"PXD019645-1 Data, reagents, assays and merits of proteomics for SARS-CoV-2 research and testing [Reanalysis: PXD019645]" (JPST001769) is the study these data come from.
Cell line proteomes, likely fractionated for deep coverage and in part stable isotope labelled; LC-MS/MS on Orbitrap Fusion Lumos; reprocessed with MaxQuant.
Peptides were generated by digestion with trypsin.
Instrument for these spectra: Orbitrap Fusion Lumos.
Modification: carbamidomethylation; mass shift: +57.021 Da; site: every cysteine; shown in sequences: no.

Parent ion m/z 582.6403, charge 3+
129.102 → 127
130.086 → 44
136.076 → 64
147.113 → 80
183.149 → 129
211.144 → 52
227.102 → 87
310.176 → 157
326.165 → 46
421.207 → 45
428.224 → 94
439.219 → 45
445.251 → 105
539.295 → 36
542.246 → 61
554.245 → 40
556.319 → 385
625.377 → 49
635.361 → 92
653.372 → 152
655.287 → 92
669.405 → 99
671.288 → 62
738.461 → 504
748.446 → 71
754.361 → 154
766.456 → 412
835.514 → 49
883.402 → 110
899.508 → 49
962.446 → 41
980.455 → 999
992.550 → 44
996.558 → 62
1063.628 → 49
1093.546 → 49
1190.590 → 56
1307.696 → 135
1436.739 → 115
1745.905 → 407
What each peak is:
m/z 147.113: y1
m/z 310.176: y2
m/z 439.219: y3
m/z 554.245: y4
m/z 655.287: y5
m/z 754.361: y6
m/z 883.402: y7
m/z 980.455: y8
m/z 1093.546: y9
m/z 1190.590: y10
m/z 428.224: b4
m/z 556.319: b5
m/z 653.372: b6
m/z 766.456: b7
m/z 992.550: b9
m/z 1307.696: b12
m/z 1436.739: b13
m/z 129.102: y1-H2O
m/z 130.086: y1-NH3
m/z 421.207: y3-H2O
m/z 962.446: y8-H2O
m/z 539.295: b5-NH3
m/z 635.361: b6-H2O
m/z 748.446: b7-H2O
m/z 625.377: a6
m/z 738.461: a7
m/z 1745.905: prec
m/z 183.149: PL-CO internal
m/z 211.144: PL internal
m/z 227.102: PE internal
m/z 542.246: PEVTD internal
m/z 671.288: PEVTDE internal
m/z 136.076: immonium Y
Ranked matches:
* RSPSKPLPEVTDEYK (confident)
Elemental formula: C77H124N20O26; Precursor error: -0.3 ppm; Intensity explained: 92%; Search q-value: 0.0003; Precursor neutral mass: 1744.899 Da; Stretches of unproven order: R1-S4